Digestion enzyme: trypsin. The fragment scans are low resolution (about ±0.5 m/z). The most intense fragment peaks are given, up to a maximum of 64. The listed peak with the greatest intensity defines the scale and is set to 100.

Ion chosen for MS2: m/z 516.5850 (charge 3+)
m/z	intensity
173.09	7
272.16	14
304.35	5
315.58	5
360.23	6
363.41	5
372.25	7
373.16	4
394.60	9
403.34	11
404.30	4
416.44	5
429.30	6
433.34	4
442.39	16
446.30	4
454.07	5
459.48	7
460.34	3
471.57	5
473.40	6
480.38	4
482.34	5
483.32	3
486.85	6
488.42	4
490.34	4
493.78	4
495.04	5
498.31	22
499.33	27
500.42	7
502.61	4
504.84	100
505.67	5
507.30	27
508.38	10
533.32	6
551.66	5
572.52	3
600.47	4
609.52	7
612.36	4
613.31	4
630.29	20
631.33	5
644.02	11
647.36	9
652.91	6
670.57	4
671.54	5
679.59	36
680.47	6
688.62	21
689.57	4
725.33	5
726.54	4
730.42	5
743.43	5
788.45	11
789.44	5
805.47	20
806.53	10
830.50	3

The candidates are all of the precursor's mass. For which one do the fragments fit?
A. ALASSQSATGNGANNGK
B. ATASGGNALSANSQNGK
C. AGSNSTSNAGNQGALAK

Which one? B, ATASGGNALSANSQNGK. Matching b and y ions: 1 for A, 14 for B and 2 for C.

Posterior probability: 99%
What each peak is: y4 = 446.30; y5 = 533.32; y6 = 647.36; y8 = 805.47; y8(2+) = 403.34; y14(2+) = 652.91; y15(2+) = 688.62; b2 = 173.09; b8 = 630.29; b9 = 743.43; b9(2+) = 372.25; b10 = 830.50; y4-NH3 = 429.30; y14-H2O(2+) = 644.02; y15-H2O(2+) = 679.59; b8-H2O = 612.36; b11-H2O(2+) = 442.39; b12-H2O(2+) = 499.33; b8 13C = 631.33; y8 13C = 806.53